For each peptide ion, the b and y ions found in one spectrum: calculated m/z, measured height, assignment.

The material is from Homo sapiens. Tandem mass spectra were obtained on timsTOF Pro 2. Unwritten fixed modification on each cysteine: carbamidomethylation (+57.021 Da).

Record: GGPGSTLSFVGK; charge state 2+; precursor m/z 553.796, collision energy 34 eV
204.134	56	y2
303.203	33	y3
450.271	41	y4
537.303	100	y5
650.387	23	y6
751.435	28	y7
838.467	31	y8
895.488	73	y9
903.457	57	b10
992.541	8	y10

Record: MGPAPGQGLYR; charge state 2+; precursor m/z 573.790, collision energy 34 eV
286.122	98	b3
338.182	48	y2
636.346	83	y5
693.368	50	y6
696.313	50	b8
790.421	79	y7
958.510	100	y9
1015.532	30	y10

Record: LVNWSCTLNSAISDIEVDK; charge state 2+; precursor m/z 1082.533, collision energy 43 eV
262.140	72	y2
327.203	51	b3
361.208	50	y3
490.251	100	y4
513.282	65	b4
600.314	38	b5
603.335	43	y5
718.362	38	y6
760.345	20	b6
805.394	79	y7
861.392	41	b7
918.478	38	y8
974.476	37	b8
989.515	13	y9
1076.547	57	y10
1088.519	28	b9
1175.551	18	b10
1190.590	50	y11
1246.589	32	b11
1359.673	41	b12
1561.732	30	b14
1651.784	15	y15

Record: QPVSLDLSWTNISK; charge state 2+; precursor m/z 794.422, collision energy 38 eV
234.145	45	y2
347.229	8	y3
412.219	95	b4
461.272	71	y4
562.320	42	y5
640.330	100	b6
748.399	84	y6
753.414	47	b7
835.431	77	y7
840.446	31	b8
948.515	40	y8
1063.542	37	y9
1176.626	80	y10
1263.658	37	y11

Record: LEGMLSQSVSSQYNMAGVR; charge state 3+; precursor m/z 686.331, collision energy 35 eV
274.187	51	y2
300.155	28	b3
402.246	69	y4
533.286	39	y5
647.329	33	y6
759.371	46	b7
810.393	59	y7
813.899	100	y15++
846.403	35	b8
938.451	30	y8
1025.483	27	y9

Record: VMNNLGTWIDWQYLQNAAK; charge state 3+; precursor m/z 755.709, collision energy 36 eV
231.116	39	b2
289.187	53	y3
345.159	16	b3
403.230	62	y4
404.222	69	y7++
531.289	57	y5
572.286	28	b5
629.308	72	b6
644.373	80	y6
730.355	18	b7
768.386	24	y12++
807.436	100	y7
818.910	37	y13++
847.420	35	y14++
916.435	17	b8
935.495	52	y8
1018.005	28	y17++
1029.519	51	b9
1121.574	14	y9
1144.546	25	b10
1236.601	52	y10
1330.625	28	b11
1349.685	27	y11